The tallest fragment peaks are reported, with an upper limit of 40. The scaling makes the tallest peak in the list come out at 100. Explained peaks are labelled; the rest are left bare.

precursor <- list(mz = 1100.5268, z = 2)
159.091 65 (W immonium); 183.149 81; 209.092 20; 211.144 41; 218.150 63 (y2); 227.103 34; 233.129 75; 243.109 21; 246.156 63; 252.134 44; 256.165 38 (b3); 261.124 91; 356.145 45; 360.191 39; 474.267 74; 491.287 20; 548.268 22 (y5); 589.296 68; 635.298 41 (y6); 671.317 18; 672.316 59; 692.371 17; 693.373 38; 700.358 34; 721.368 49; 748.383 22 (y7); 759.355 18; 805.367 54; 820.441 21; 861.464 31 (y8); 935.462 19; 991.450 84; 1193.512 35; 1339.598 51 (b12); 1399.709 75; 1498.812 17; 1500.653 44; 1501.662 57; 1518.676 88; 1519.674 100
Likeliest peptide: GVVWTESHQEADLLSNTDAK
Probability: 0.90
Elemental formula: C94H146N26O35
Mass error: -2.4 ppm
Share of listed intensity explained: 18%
Cleavages seen: 6 of 19
Source protein: Probable metalloprotease ARX1 (ARX1, Q03862)
Organism: Saccharomyces cerevisiae
Stretches of unproven order: G1-V3, W4-D12, N16-D18, A19-K20

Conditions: Taxon: Saccharomyces cerevisiae. Sample details: medium: YPD. Protein digestion was performed with trypsin. MS used: Q Exactive HF.